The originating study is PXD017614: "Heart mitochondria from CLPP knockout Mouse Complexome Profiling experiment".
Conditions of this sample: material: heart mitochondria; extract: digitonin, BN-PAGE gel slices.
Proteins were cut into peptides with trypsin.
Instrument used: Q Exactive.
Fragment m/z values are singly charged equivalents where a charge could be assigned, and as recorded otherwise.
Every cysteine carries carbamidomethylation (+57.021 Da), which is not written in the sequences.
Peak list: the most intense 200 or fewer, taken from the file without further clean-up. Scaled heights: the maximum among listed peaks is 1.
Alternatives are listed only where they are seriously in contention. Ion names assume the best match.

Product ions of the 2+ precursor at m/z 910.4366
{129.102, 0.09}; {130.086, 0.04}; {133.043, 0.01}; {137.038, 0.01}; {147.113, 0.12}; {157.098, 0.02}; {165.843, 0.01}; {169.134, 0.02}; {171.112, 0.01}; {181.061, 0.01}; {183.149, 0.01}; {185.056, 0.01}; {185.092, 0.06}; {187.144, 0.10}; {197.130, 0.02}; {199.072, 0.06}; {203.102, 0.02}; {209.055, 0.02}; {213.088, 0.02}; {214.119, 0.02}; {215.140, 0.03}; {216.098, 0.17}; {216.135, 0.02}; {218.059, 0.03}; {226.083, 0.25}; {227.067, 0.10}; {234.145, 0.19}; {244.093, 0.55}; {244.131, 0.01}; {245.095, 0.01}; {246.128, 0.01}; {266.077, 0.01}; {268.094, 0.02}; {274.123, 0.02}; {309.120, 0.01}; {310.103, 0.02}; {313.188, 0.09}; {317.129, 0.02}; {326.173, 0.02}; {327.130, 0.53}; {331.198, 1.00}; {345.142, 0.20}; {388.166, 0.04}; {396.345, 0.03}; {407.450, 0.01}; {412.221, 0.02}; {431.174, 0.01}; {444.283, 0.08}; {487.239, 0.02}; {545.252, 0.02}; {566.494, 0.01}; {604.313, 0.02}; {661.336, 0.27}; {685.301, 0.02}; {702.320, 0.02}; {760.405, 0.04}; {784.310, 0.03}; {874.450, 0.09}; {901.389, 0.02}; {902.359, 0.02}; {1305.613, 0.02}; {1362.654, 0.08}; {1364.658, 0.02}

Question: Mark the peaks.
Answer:
y1: 147.113
y2: 234.145
y3: 331.198
y4: 444.283
y5: 604.313
y6: 661.336
y7: 760.405
y8: 874.450
y13: 1362.654
b2: 244.093
b3: 345.142
y1-18: 129.102
y1-17: 130.086
y2-18: 216.135
y3-18: 313.188
b2-18: 226.083
b2-17: 227.067
b3-18: 327.130
a2: 216.098
int. VG: 157.098
int. LG: 171.112
int. PS: 185.092
int. TL-28: 187.144
int. TL-18: 197.130
int. NV: 214.119
int. TL: 215.140
int. GC: 218.059
int. CL-28: 246.128
int. CL: 274.123
int. VGC: 317.129
int. CLN: 388.166
int. NVGC: 431.174
Imm-C(cam): 133.043
b2 isotope: 245.095

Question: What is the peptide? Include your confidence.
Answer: NETLGGTCLNVGCIPSK (0.99)

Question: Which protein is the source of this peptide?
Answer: Dihydrolipoyl dehydrogenase, mitochondrial (Dld, O08749), residues 73 to 89.

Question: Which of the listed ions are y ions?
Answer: y1, y2, y3, y4, y5, y6, y7, y8 and y13.